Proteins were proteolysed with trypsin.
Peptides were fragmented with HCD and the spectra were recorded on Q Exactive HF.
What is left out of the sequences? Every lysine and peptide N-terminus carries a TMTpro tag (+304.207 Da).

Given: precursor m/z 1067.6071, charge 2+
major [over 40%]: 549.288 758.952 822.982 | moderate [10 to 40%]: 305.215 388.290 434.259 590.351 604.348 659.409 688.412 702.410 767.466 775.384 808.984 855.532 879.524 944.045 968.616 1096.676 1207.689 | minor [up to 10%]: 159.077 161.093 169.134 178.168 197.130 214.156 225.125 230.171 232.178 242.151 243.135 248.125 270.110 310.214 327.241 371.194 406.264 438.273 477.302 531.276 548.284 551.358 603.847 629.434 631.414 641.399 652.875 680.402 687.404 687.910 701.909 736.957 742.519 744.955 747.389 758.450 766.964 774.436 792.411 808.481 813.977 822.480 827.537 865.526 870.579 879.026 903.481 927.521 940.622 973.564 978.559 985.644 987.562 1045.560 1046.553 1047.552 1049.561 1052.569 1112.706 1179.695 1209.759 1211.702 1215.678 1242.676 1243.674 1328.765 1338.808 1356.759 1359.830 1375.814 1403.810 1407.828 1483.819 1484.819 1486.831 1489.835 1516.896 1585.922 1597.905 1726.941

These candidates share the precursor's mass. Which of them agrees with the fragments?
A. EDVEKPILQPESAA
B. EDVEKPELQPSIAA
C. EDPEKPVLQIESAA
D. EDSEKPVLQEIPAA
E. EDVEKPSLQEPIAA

EDPEKPVLQIESAA, option C. b and y ions with a match: 10 for A, 6 for B, 17 for C, 5 for D and 6 for E.

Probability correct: 99%
Fragment assignments: 161.093 is y2, 248.125 is y3, 927.521 is y9, 1359.830 is y10, 1585.922 is y12, 434.259 is b1, 549.288 is b2, 775.384 is b4, 1207.689 is b5, 1403.810 is b7, 702.410 is b7²⁺, 1516.896 is b8, 758.952 is b8²⁺, 822.982 is b9²⁺, 879.524 is b10²⁺, 944.045 is b11²⁺, 987.562 is b12²⁺, 531.276 is b2-H2O, 813.977 is b9-H2O²⁺, 978.559 is b12-H2O²⁺, 406.264 is a1, 747.389 is a4, 1179.695 is a5, 1375.814 is a7, 159.077 is internal SA, 169.134 is internal PV-CO, 197.130 is internal PV, 214.156 is internal LQ-CO, 225.125 is internal IE-H2O, 242.151 is internal LQ, 243.135 is internal IE, 310.214 is internal PVL, 371.194 is internal QIE, 438.273 is internal PVLQ, 551.358 is internal PVLQI, 629.434 is internal KPV, 641.399 is internal PEK-H2O, 659.409 is internal PEK, 680.402 is internal PVLQIE, 742.519 is internal KPVL, 774.436 is internal DPEK, 855.532 is internal PEKPV, 968.616 is internal PEKPVL, 305.215 is tag ion